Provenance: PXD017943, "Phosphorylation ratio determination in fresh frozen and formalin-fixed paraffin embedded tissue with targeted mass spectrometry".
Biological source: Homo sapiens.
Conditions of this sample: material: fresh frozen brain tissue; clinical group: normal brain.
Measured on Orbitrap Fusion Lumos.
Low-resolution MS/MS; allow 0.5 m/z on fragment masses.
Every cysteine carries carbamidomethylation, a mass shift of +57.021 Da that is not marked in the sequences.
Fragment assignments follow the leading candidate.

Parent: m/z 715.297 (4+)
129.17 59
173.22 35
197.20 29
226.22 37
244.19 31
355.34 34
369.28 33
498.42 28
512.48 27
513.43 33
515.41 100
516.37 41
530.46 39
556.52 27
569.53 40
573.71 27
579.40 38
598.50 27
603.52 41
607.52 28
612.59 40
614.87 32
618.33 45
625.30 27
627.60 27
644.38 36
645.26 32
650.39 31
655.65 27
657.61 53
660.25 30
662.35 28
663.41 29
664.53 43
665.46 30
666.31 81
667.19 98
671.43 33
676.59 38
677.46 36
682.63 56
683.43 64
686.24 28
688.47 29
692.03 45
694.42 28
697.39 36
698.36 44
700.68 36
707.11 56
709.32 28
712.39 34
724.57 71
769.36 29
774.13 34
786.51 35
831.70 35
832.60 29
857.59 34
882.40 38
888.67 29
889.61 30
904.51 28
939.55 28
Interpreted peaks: -
Possible identities: none found
Neutral mass: 2857.159 Da